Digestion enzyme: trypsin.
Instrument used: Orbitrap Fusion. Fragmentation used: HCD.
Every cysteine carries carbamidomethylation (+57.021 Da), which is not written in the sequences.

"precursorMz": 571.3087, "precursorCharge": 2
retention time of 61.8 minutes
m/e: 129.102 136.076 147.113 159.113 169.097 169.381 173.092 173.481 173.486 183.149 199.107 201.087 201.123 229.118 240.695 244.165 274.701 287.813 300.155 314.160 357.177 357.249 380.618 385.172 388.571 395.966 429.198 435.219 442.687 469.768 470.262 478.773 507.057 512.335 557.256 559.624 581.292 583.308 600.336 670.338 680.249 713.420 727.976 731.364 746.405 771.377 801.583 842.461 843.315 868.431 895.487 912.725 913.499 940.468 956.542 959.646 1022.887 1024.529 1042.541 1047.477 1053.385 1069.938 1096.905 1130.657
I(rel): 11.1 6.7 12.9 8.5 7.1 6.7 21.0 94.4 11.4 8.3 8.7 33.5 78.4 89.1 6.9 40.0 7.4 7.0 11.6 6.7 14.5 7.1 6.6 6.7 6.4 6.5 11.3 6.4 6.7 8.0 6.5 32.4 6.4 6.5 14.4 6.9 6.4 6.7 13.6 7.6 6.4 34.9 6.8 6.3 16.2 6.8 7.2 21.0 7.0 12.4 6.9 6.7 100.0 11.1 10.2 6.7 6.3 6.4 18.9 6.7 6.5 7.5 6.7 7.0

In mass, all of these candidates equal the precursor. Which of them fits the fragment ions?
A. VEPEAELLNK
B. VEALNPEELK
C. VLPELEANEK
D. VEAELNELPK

Chosen: D (VEAELNELPK).

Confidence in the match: high, 99%
Annotated peaks: {"147.113": "y1 +K", "244.165": "y2 +P", "357.249": "y3 +L", "600.336": "y5 +NE", "713.420": "y6 +L", "842.461": "y7 +E", "913.499": "y8 +A", "1042.541": "y9 +E", "229.118": "b2 +VE", "300.155": "b3 +A", "429.198": "b4 +E", "129.102": "y1-18", "583.308": "y5-17", "895.487": "y8-18", "1024.529": "y9-18", "201.123": "a2", "173.092": "int EA-28", "201.087": "int EA", "357.177": "int ELN", "470.262": "int LNEL"}